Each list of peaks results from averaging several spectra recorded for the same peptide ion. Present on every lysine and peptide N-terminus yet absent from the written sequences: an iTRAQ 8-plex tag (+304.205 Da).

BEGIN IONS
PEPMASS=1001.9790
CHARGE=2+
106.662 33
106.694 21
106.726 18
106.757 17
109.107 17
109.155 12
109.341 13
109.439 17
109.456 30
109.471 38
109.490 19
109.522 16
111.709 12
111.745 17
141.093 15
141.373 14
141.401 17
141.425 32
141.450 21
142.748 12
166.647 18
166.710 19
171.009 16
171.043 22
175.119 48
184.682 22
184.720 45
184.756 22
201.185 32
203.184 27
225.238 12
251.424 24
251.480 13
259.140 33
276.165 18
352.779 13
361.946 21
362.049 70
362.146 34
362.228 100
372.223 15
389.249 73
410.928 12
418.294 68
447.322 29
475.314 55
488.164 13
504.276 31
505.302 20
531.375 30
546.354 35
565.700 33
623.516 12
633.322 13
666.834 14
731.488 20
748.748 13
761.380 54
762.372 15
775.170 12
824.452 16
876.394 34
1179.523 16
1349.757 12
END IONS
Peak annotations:
175.119	y1
276.165	y2
389.249	y3
504.276	y4
633.322	y5
761.380	y6
876.394	y7
1179.523	y10
362.228	b1
475.314	b2
546.354	b3
824.452	b5
259.140	y2-17
372.223	y3-17
447.322	a2
488.164	internal-DDQQ[Deamidated]
762.372	y6 iso1
Ranked matches: {"GLAYDTSDDQQ[Deamidated]DITR": "highly likely", "GLAYDTSDDQ[Deamidated]QDITR": "less likely"}
The peaks do not settle the modification site.
Elemental formula: C76[13C]7H131N22[15N]O34 | Theoretical neutral mass: 2001.9434 Da | Explained intensity: 36% | Protein: Ribulose bisphosphate carboxylase/oxygenase activase, chloroplastic (RCA, P10896) | Protein positions: 73-87 | Taxon: Arabidopsis thaliana

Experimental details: Sample source (organism): Arabidopsis thaliana. Fragmentation method: HCD.